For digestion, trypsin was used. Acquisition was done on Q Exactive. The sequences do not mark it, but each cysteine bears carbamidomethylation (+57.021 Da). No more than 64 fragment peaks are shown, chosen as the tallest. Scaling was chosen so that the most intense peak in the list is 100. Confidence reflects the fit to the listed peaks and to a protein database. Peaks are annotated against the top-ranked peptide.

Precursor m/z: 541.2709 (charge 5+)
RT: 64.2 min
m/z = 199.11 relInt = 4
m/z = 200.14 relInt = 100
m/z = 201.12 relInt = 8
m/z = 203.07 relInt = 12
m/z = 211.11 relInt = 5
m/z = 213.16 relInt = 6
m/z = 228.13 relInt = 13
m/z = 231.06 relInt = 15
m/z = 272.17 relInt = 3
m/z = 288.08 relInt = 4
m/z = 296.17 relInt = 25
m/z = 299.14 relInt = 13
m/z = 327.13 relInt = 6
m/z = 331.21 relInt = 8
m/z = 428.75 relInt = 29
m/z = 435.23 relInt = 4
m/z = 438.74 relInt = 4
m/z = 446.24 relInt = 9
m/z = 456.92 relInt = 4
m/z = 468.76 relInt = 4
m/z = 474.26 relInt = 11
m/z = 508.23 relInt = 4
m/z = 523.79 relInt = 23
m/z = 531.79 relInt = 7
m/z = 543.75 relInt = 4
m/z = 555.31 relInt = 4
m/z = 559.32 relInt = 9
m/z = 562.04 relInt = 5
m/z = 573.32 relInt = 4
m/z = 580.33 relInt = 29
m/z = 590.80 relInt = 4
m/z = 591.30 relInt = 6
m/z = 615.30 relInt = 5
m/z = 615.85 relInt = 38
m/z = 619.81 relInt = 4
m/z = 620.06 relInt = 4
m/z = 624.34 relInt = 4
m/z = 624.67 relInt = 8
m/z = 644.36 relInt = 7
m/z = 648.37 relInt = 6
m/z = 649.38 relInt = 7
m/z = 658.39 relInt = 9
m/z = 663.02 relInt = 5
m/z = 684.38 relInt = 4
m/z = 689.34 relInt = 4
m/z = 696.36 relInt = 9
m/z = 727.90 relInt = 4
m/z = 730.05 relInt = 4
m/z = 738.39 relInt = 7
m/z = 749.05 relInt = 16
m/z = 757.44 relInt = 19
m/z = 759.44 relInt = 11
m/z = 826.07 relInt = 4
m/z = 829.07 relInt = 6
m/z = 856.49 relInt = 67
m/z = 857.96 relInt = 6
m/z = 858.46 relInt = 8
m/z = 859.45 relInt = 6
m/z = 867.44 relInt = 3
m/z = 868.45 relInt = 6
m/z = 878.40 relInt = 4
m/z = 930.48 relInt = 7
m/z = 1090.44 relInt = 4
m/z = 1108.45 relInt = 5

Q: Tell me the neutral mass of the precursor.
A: 2701.318 Da; that is (m/z − 1.00728) times 5.

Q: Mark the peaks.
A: [(272.17, "y2 +PR"), (435.23, "y3 +Y"), (296.17, "y4++ +R"), (438.74, "y7++ +GID"), (474.26, "y8++ +A"), (523.79, "y9++ +V"), (580.33, "y10++ +L"), (615.85, "y11++ +A"), (684.38, "y12++ +H"), (727.90, "y13++ +S"), (857.96, "y15++ +PY"), (624.34, "y16+++ +R"), (696.36, "y18+++ +TD"), (730.05, "y19+++ +T"), (749.05, "y20+++ +G"), (228.13, "b2 +NI"), (573.32, "y4-H2O"), (689.34, "y5-NH3"), (858.46, "y7-H2O"), (859.45, "y7-NH3"), (930.48, "y8-NH3"), (211.11, "b2-NH3"), (200.14, "a2"), (203.07, "int. DD-CO"), (213.16, "int. LV"), (231.06, "int. DD"), (288.08, "int. DDG"), (624.67, "y16+++ M+1")]

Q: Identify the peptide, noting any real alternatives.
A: NIDDGTTDRPYSHALVAGIDRYPR (high, 99%)

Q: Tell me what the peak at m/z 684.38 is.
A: Assignment for m/z 684.38: y12++, i.e. the last 12 residues (HALVAGIDRYPR), charge 2+.

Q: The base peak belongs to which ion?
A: m/z 200.14 represents a2, namely the first 2 residues (NI), charge 1+, minus CO.

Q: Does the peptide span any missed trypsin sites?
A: The count is 1, after R21.

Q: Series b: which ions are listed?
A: b2.